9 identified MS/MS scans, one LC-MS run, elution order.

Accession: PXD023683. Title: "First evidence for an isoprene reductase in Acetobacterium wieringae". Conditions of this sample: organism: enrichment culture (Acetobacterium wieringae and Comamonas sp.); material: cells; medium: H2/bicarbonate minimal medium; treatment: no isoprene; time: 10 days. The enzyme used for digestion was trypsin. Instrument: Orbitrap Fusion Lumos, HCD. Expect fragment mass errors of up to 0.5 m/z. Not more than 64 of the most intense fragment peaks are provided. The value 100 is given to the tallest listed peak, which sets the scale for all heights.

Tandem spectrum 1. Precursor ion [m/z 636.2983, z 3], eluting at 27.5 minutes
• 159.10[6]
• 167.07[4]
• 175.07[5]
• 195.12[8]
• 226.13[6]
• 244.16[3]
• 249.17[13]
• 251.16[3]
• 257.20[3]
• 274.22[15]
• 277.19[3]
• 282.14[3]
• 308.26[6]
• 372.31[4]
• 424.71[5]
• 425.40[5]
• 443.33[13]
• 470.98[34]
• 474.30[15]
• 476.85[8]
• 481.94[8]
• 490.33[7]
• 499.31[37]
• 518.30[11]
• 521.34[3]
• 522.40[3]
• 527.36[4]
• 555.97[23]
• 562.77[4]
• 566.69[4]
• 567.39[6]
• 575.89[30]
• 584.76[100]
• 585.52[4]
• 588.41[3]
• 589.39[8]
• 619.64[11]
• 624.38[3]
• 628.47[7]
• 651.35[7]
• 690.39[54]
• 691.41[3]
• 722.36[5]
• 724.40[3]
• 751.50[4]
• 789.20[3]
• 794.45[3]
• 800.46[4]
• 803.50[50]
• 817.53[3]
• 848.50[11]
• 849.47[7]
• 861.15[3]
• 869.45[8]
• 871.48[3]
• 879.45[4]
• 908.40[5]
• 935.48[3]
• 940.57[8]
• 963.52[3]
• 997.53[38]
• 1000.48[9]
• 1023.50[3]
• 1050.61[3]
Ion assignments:
- 372.31: y3
- 588.41: y5
- 751.50: y6
- 848.50: y7
- 963.52: y8
- 1050.61: y9
- 861.15: y16++
- 274.22: b2
- 527.36: b5
- 499.31: a5
- 849.47: y7 iso1
Likeliest peptide: WSGPVNESSDPYDTPKK (confidence 0.90)

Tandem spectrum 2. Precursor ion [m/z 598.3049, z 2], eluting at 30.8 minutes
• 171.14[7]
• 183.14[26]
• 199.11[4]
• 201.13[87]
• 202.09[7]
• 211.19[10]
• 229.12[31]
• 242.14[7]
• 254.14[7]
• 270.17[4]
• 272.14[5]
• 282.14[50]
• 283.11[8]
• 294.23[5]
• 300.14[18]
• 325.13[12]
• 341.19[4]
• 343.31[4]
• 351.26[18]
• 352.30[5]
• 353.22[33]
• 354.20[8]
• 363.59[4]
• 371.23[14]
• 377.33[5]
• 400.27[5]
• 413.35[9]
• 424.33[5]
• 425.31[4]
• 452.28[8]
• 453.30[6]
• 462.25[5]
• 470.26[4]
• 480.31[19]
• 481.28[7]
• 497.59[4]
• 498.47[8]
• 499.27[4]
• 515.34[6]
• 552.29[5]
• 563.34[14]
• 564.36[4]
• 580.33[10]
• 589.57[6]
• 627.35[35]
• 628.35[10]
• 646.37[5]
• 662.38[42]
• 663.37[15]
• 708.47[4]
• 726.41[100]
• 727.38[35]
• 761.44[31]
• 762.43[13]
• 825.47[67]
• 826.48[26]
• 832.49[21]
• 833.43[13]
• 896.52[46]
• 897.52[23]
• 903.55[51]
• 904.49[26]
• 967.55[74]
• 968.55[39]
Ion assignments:
- 294.23: y2
- 351.26: y3
- 480.31: y4
- 627.35: y5
- 726.41: y6
- 825.47: y7
- 413.35: y7++
- 896.52: y8
- 967.55: y9
- 229.12: b2
- 300.14: b3
- 371.23: b4
- 470.26: b5
- 462.25: y4-H2O
- 708.47: y6-H2O
- 211.19: b2-H2O
- 282.14: b3-H2O
- 353.22: b4-H2O
- 452.28: b5-H2O
- 201.13: a2
- 272.14: a3
- 343.31: a4
- 352.30: y3 iso1
- 481.28: y4 iso1
- 628.35: y5 iso1
- 727.38: y6 iso1
- 826.48: y7 iso1
- 897.52: y8 iso1
- 968.55: y9 iso1
Likeliest peptide: EVAAVVM[Oxidation]EGFK (confidence 0.99)

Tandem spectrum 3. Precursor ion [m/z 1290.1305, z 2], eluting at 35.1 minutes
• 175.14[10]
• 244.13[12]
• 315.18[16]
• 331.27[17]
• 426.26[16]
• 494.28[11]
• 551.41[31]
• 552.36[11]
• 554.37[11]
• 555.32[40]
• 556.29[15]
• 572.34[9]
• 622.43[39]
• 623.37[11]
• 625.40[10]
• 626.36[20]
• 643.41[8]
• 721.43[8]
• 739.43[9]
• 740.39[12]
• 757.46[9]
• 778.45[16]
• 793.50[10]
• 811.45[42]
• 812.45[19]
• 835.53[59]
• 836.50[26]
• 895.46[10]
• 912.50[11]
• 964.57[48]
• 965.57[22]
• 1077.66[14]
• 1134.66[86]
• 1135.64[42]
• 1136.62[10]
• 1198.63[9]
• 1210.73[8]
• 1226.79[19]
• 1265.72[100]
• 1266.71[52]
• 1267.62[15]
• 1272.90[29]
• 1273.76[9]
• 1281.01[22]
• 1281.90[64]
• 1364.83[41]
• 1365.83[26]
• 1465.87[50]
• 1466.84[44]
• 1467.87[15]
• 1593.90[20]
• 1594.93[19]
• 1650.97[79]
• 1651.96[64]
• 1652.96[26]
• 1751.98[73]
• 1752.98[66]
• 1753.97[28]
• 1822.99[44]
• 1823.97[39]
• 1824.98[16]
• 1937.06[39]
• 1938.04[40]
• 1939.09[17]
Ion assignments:
- 175.14: y1
- 331.27: y3
- 494.28: y4
- 551.41: y5
- 622.43: y6
- 721.43: y7
- 778.45: y8
- 835.53: y9
- 964.57: y10
- 1077.66: y11
- 1134.66: y12
- 1265.72: y13
- 1364.83: y14
- 1465.87: y15
- 1593.90: y16
- 1650.97: y17
- 1751.98: y18
- 1822.99: y19
- 1937.06: y20
- 572.34: b5
- 643.41: b6
- 757.46: b7
- 426.26: b4-NH3
- 554.37: b5-H2O
- 555.32: b5-NH3
- 625.40: b6-H2O
- 626.36: b6-NH3
- 739.43: b7-H2O
- 740.39: b7-NH3
- 811.45: b8-NH3
- 912.50: b9-NH3
- 1198.63: b12-NH3
- 552.36: y5 iso1
- 556.29: b5-NH3 iso1
- 623.37: y6 iso1
- 812.45: b8-NH3 iso1
- 836.50: y9 iso1
- 965.57: y10 iso1
- 1135.64: y12 iso1
- 1266.71: y13 iso1
- 1365.83: y14 iso1
- 1466.84: y15 iso1
- 1594.93: y16 iso1
- 1651.96: y17 iso1
- 1752.98: y18 iso1
- 1823.97: y19 iso1
- 1938.04: y20 iso1
Likeliest peptide: QTVNEANATGQTVMGLEGGVAGYGVR (confidence 0.99)

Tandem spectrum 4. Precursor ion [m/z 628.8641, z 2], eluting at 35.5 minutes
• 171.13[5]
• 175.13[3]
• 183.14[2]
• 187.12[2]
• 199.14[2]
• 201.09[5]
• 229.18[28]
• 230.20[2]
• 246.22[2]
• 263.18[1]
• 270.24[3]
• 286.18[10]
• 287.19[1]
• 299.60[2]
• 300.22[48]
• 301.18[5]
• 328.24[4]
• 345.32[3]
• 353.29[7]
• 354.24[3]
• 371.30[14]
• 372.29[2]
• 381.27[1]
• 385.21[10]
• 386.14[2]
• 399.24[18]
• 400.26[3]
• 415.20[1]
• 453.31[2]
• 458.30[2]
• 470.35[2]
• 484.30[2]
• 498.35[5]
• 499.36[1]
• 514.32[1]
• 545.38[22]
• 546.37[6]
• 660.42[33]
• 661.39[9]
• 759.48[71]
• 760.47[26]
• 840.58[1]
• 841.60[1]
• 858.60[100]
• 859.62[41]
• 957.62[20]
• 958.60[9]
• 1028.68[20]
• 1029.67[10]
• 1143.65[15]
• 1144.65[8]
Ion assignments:
- 175.13: y1
- 246.22: y2
- 345.32: y3
- 458.30: y4
- 545.38: y5
- 660.42: y6
- 759.48: y7
- 858.60: y8
- 957.62: y9
- 1028.68: y10
- 1143.65: y11
- 229.18: b2
- 300.22: b3
- 399.24: b4
- 498.35: b5
- 328.24: y3-NH3
- 840.58: y8-H2O
- 381.27: b4-H2O
- 201.09: a2
- 371.30: a4
- 470.35: a5
- 400.26: b4 iso1
- 499.36: b5 iso1
- 546.37: y5 iso1
- 661.39: y6 iso1
- 760.47: y7 iso1
- 859.62: y8 iso1
- 958.60: y9 iso1
- 1029.67: y10 iso1
- 1144.65: y11 iso1
Likeliest peptide: IDAVVVDSIVAR (confidence 0.99)

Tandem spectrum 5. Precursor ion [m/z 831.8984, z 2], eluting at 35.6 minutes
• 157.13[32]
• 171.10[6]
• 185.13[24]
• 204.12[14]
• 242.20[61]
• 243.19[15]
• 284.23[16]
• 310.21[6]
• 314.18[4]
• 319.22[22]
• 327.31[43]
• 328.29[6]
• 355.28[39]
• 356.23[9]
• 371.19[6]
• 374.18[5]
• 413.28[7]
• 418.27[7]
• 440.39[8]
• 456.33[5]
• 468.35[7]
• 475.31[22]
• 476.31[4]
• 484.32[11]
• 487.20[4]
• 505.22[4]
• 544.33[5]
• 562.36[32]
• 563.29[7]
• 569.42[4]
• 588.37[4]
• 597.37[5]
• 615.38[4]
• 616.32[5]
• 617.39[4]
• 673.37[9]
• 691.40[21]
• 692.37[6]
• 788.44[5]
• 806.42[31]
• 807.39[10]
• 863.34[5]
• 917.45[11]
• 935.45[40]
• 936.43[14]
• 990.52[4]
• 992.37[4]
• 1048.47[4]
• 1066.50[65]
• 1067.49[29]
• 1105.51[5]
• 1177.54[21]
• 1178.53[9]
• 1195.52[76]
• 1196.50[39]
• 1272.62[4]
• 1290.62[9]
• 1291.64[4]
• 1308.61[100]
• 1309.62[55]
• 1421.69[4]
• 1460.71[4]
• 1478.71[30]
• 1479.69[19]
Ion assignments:
- 204.12: y2
- 319.22: y3
- 418.27: y4
- 475.31: y5
- 562.36: y6
- 691.40: y7
- 806.42: y8
- 935.45: y9
- 1066.50: y10
- 1195.52: y11
- 1308.61: y12
- 1421.69: y13
- 1478.71: y14
- 185.13: b2
- 242.20: b3
- 355.28: b4
- 468.35: b5
- 597.37: b6
- 544.33: y6-H2O
- 673.37: y7-H2O
- 788.44: y8-H2O
- 917.45: y9-H2O
- 1048.47: y10-H2O
- 1177.54: y11-H2O
- 1290.62: y12-H2O
- 1460.71: y14-H2O
- 157.13: a2
- 327.31: a4
- 440.39: a5
- 569.42: a6
- 356.23: b4 iso1
- 476.31: y5 iso1
- 563.29: y6 iso1
- 692.37: y7 iso1
- 807.39: y8 iso1
- 936.43: y9 iso1
- 1067.49: y10 iso1
- 1196.50: y11 iso1
- 1309.62: y12 iso1
- 1479.69: y14 iso1
Likeliest peptide: AIGILEMEDESGVDGK (confidence 0.99)

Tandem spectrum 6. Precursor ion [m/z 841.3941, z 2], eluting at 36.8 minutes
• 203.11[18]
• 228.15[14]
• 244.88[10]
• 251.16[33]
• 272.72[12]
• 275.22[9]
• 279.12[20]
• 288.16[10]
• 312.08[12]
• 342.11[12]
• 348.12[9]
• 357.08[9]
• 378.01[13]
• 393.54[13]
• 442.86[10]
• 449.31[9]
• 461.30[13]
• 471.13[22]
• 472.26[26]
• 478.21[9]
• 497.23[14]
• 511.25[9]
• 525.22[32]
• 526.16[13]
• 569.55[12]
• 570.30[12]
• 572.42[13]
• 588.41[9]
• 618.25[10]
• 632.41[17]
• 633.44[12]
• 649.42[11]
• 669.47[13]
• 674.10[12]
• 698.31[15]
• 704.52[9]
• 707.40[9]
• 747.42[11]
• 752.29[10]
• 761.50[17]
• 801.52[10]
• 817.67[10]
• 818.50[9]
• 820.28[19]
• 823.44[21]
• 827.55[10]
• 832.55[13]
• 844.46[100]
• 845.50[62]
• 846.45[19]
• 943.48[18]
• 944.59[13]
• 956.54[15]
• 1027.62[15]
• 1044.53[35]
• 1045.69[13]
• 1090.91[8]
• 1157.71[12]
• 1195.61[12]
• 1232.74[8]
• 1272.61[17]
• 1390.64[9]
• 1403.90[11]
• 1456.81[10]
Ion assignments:
- 275.22: y2
- 632.41: y5
- 747.42: y6
- 844.46: y7
- 943.48: y8
- 472.26: y8++
- 1044.53: y9
- 1157.71: y10
- 1272.61: y11
- 279.12: b2
- 525.22: b4
- 820.28: b7-H2O
- 251.16: a2
- 497.23: a4
- 832.55: precursor-H2O++
- 526.16: b4 iso1
- 845.50: y7 iso1
- 944.59: y8 iso1
- 1045.69: y9 iso1
Likeliest peptide: FMMDITVPDEEVQK (confidence 0.99)

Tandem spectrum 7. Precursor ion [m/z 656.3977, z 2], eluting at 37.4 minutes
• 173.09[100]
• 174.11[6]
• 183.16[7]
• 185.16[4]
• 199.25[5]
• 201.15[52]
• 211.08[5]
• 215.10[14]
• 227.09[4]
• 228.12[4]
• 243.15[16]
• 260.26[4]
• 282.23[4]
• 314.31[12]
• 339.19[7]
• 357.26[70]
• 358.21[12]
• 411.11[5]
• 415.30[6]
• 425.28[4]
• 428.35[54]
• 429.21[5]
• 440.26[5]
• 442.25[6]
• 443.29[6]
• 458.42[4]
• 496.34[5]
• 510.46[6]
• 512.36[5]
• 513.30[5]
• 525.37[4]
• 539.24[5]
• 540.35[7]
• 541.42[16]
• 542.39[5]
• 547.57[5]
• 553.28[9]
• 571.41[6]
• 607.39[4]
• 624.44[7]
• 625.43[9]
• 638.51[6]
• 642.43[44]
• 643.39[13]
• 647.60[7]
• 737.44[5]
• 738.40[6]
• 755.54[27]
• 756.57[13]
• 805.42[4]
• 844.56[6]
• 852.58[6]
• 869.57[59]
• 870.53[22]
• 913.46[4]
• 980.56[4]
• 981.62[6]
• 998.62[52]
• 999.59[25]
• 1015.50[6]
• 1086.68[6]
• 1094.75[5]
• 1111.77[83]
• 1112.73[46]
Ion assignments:
- 260.26: y2
- 357.26: y3
- 428.35: y4
- 541.42: y5
- 642.43: y6
- 755.54: y7
- 869.57: y8
- 998.62: y9
- 1111.77: y10
- 201.15: b2
- 314.31: b3
- 443.29: b4
- 243.15: y2-NH3
- 339.19: y3-H2O
- 624.44: y6-H2O
- 625.43: y6-NH3
- 737.44: y7-H2O
- 852.58: y8-NH3
- 980.56: y9-H2O
- 981.62: y9-NH3
- 1094.75: y10-NH3
- 183.16: b2-H2O
- 425.28: b4-H2O
- 539.24: b5-H2O
- 540.35: b5-NH3
- 173.09: a2
- 415.30: a4
- 358.21: y3 iso1
- 429.21: y4 iso1
- 542.39: y5 iso1
- 643.39: y6 iso1
- 756.57: y7 iso1
- 870.53: y8 iso1
- 999.59: y9 iso1
- 1112.73: y10 iso1
Likeliest peptide: TVLENLTLAPIK (confidence 0.99)

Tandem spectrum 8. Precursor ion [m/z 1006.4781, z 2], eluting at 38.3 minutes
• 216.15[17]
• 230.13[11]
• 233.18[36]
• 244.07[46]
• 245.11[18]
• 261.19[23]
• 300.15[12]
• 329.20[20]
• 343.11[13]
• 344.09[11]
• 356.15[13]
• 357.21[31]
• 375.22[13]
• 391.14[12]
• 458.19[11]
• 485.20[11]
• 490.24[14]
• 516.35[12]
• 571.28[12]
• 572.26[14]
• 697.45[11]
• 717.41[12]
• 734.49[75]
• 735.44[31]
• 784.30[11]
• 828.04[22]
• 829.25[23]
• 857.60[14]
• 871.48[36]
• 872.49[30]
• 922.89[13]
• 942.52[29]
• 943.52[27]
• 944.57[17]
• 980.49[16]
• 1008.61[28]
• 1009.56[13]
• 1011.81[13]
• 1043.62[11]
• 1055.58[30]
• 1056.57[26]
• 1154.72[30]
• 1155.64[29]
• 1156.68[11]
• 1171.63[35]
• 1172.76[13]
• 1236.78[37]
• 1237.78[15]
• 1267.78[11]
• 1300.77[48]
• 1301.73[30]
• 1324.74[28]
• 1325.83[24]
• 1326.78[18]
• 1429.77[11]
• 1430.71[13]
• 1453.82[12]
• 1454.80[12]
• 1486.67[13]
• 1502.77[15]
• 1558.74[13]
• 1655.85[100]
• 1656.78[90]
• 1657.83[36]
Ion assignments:
- 516.35: y4
- 1008.61: y8
- 1171.63: y9
- 1300.77: y10
- 1429.77: y11
- 1558.74: y12
- 1655.85: y13
- 244.07: b2
- 357.21: b3
- 216.15: a2
- 329.20: a3
- 1009.56: y8 iso1
- 1172.76: y9 iso1
- 1301.73: y10 iso1
- 1656.78: y13 iso1
Likeliest peptide: NEIPEEEYSYLEVIER (confidence 0.99)

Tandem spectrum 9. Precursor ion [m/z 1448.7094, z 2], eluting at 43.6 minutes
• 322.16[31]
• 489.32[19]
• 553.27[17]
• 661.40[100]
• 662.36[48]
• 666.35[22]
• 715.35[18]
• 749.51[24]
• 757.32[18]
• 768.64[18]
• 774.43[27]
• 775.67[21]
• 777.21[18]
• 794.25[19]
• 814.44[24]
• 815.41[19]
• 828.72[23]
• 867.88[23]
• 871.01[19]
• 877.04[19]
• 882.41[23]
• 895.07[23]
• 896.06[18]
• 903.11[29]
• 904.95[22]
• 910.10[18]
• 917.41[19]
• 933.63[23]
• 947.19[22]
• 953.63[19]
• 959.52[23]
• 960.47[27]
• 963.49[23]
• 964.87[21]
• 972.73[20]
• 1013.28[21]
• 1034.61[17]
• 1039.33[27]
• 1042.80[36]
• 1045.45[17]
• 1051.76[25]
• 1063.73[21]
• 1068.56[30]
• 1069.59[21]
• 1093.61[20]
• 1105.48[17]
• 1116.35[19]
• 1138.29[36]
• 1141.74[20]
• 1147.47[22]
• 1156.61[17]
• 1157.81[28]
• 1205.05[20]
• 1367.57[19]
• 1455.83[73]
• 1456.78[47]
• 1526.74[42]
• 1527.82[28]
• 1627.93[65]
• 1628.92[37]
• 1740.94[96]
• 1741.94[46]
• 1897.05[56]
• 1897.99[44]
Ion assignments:
- 322.16: y2
- 661.40: y5
- 774.43: y6
- 1068.56: y8
- 1455.83: y12
- 1526.74: y13
- 1627.93: y14
- 1740.94: y15
- 871.01: y15++
- 1897.05: y17
- 1147.47: y21++
- 489.32: b5
- 814.44: b8
- 1156.61: b12
- 1138.29: y21-H2O++
- 662.36: y5 iso1
- 1069.59: y8 iso1
- 1456.78: y12 iso1
- 1527.82: y13 iso1
- 1628.92: y14 iso1
- 1741.94: y15 iso1
- 1897.99: y17 iso1
Likeliest peptide: STSNVDPLADGVLTAGTNDMYLPLEFR (confidence 0.90)